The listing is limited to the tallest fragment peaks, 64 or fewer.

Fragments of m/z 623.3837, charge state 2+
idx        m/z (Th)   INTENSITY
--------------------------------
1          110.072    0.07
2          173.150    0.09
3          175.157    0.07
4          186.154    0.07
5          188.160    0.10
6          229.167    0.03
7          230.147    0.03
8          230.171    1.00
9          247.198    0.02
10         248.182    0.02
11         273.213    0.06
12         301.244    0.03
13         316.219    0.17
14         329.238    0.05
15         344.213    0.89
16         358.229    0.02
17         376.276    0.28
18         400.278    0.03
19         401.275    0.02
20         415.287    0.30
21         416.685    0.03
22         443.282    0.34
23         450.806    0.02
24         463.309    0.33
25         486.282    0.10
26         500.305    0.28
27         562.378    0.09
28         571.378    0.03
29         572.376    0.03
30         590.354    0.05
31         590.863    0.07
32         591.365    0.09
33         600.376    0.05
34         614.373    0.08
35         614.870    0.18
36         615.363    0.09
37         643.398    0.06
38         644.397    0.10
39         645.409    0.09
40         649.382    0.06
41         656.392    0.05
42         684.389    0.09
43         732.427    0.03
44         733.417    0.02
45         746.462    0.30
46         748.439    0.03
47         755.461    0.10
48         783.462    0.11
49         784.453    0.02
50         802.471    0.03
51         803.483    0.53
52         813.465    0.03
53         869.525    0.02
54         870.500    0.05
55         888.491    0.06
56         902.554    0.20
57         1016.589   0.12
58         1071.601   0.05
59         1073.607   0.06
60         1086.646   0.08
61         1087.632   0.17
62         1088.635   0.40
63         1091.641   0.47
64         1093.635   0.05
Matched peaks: {"230.171": "tag ion", "344.213": "b1", "803.483": "y6", "443.282": "b2", "463.309": "y2", "415.287": "a2", "746.462": "y5", "376.276": "y1", "500.305": "b3", "902.554": "y7", "614.870": "prec-NH3^2", "316.219": "a1", "783.462": "b6", "755.461": "a6", "684.389": "b5", "562.378": "y3", "614.373": "prec-H2O^2", "656.392": "a5"}
Putative IDs:
1. (+229.16)-NVGPSVSK(+229.16) (0.98)
Elemental formula: C49[13C]8H98N12[15N]2O16; Theoretical neutral mass: 1244.7494 Da; Precursor mass error: +2.7 ppm; Share of listed intensity explained: 62%; Protein: Fibronectin (FN1, P02751); Species: Homo sapiens; Cleavage: one end was not made by the enzyme

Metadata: This sample is of Homo sapiens origin. The sample: run type: fraction series; material: synovial tissue; mixed groups: rheumatoid arthritis pools and osteoarthritis pools; extract: high pH reversed-phase peptide fraction. The peptides result from digestion with trypsin. Acquisition details: instrument Q Exactive, fragmentation HCD.